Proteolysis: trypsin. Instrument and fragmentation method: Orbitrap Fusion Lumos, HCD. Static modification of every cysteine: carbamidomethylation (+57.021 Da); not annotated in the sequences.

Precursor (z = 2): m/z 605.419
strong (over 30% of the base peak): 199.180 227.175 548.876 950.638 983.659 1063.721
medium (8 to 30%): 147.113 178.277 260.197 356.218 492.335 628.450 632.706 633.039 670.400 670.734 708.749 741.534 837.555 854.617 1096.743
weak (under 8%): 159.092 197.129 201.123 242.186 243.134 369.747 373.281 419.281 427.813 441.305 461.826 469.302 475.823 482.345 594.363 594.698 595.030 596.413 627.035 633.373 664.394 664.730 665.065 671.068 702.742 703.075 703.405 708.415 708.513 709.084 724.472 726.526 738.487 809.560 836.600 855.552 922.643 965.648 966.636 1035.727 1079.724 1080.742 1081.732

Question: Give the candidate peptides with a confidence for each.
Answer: {"ILEIIRVILK": 0.99}

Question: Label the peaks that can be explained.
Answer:
y1+ 147.113
y2+ 260.197
y3+ 373.281
y5+ 628.450
y6+ 741.534
y7+ 854.617
y7++ 427.813
y8+ 983.659
y8++ 492.335
y9+ 1096.743
y9++ 548.876
b2+ 227.175
b3+ 356.218
b4+ 469.302
b6+ 738.487
b6++ 369.747
b7+ 837.555
b7++ 419.281
b8+ 950.638
b8++ 475.823
b9+ 1063.721
y2-H2O+ 242.186
y8-H2O+ 965.648
y8-NH3+ 966.636
y9-NH3+ 1079.724
a2+ 199.180
a4+ 441.305
a7+ 809.560
a8+ 922.643
a9+ 1035.727
p-H2O++ 596.413
internal LE 243.134
internal IIRV 482.345